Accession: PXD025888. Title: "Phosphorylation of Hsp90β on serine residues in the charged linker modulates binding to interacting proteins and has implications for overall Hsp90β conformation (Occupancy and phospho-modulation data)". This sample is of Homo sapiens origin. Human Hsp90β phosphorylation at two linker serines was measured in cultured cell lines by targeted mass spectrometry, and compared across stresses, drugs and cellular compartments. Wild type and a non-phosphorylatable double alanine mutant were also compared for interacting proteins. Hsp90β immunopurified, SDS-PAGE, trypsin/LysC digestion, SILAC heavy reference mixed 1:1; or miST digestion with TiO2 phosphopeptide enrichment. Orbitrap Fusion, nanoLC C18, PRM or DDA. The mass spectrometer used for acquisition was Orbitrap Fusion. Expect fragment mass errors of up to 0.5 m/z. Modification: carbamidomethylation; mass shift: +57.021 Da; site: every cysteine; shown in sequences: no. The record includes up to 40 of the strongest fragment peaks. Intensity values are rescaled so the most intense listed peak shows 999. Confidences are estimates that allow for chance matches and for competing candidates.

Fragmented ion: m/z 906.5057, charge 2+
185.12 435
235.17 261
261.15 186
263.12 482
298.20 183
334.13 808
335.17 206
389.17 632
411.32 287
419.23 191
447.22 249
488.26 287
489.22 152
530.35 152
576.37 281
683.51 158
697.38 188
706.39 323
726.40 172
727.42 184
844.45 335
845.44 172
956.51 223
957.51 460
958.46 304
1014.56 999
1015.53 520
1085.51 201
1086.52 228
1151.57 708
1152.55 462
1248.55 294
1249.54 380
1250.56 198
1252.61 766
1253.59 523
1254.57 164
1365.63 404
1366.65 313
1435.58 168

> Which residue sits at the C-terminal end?
R, arginine.

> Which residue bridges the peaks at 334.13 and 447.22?
The residue matching the gap of 113.09 is leucine or isoleucine (L/I), residue mass 113.08.

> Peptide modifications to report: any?
Yes, as follows: a heavy SILAC label on R17.

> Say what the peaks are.
185.12 is y(1), 235.17 is a(2), 263.12 is b(2), 334.13 is b(3), 419.23 is a(4), 447.22 is b(4), 576.37 is y(11)²⁺, 683.51 is y(13)²⁺, 697.38 is y(7), 844.45 is y(8), 845.44 is y(8) M+1, 957.51 is y(9), 958.46 is y(9) M+1, 1014.56 is y(10), 1015.53 is y(10) M+1, 1151.57 is y(11), 1152.55 is y(11) M+1, 1252.61 is y(12), 1253.59 is y(12) M+1, 1365.63 is y(13), 1366.65 is y(13) M+1

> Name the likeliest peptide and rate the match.
VYAILTHGIFSGPAISR[+10.0083]
Chance of being right: 99%
Also possible: none

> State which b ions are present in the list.
b2, b3 and b4.

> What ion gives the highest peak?
That's y(10) at m/z 1014.56, in other words the last 10 residues (GIFSGPAISR), charge 1+.

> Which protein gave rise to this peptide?
Ribose-phosphate pyrophosphokinase 1 (PRPS1, P60891), residues 244 to 260 (other genes whose proteins hold it: 2).